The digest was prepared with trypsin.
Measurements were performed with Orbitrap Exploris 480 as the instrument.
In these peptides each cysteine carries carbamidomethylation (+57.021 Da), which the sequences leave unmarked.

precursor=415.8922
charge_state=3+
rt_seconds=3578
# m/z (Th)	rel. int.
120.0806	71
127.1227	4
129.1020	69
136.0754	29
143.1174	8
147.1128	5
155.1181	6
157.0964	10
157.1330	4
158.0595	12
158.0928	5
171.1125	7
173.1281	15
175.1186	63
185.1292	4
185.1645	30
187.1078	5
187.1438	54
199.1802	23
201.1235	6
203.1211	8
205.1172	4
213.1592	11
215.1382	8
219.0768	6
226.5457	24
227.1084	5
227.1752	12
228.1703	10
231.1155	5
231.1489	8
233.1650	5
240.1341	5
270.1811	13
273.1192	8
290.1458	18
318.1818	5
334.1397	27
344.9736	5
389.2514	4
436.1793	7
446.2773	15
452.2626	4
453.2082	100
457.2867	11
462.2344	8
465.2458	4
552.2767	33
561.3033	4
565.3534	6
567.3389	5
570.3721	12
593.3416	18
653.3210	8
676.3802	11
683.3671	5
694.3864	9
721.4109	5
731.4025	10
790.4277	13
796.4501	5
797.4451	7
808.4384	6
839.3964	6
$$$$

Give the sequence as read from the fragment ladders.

Precursor at m/z 415.8922 and 3+, hence neutral mass 1244.655 Da.

y fragments, read from the C-terminus, starting with one water and one proton (19.018):
y1 175.1186: +156.1008 = R
y2 290.1458: +115.0272 = D
y3 453.2082: +163.0624 = Y
y4 552.2767: +99.0685 = V
y5 653.3210: +101.0443 = T
Between the last y ion and the whole peptide (MH+): 592.34 = residues left unassigned

b ladder from the N-terminus, baseline proton = 1.007:
b? 389.2514: +388.2441 = residues left unassigned
b? 446.2773: +57.0259 = G
b? 593.3416: +147.0643 = F
b? 694.3864: +101.0448 = T

What the steps support is <388.2441>GFTVYDR; they leave the rest open.

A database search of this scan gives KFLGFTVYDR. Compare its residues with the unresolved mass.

KFL accounts for the 388.2441 gap (calc. 388.247).
The peptide's calculated mass is 1244.655 Da.

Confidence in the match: 99%
Interpreted peaks: y1 +R (175.1186); y2 +D (290.1458); y3 +Y (453.2082); y3^2 (227.1084); y4 +V (552.2767); y5 +T (653.3210); b3 +KFL (389.2514); b4 +G (446.2773); b5 +F (593.3416); b6 +T (694.3864); y1-17 (158.0928); y2-17 (273.1192); y3-17 (436.1793); y7-18 (839.3964); b6-18 (676.3802); internal-LG-28 (143.1174); internal-LG (171.1125); internal-TV-28 (173.1281); internal-TV (201.1235); internal-FLG (318.1818); internal-FLGF (465.2458); Imm-F (120.0806); Imm-Y (136.0754)